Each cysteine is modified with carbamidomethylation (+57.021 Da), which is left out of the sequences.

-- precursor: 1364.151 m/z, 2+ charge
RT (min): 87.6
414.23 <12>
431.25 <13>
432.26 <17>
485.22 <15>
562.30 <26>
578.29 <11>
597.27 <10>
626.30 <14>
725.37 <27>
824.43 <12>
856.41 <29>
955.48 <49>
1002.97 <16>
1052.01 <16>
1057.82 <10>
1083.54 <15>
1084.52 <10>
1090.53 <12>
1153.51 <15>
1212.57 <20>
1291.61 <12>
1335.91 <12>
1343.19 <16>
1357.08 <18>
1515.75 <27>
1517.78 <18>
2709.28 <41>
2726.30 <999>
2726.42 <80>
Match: FLYMAVMVQEPTGGIAQEAEMANVK, probability 90%
Molecular formula: C120H191N29O37S3 | Calculated monoisotopic mass: 2726.3118 Da | Intensity explained: 16% | Cleavages seen: 9 of 24 | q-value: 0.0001 | Source protein: Complement C5 (C5, A0A674CVF2) | Residues: 320-344 | Observed mass: 2726.287 Da | Residues the ladder does not order: F1-A5, P11-I15, A16-E20, A22-K25
Annotation: 955.48 -> b8; 856.41 -> b7; 725.37 -> b6; 1515.75 -> y15; 562.30 -> y5; 1212.57 -> b10; 1083.54 -> b9; 626.30 -> b5; 431.25 -> y4; 1291.61 -> b11-H2O; 414.23 -> y4-NH3; 1090.53 -> y10

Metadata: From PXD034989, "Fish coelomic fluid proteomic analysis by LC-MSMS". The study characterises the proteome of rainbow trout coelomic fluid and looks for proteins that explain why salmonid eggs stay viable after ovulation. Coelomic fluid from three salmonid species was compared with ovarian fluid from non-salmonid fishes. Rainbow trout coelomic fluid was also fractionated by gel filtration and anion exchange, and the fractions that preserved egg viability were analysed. Cleavage enzyme: trypsin. Note that the instrument was timsTOF Pro.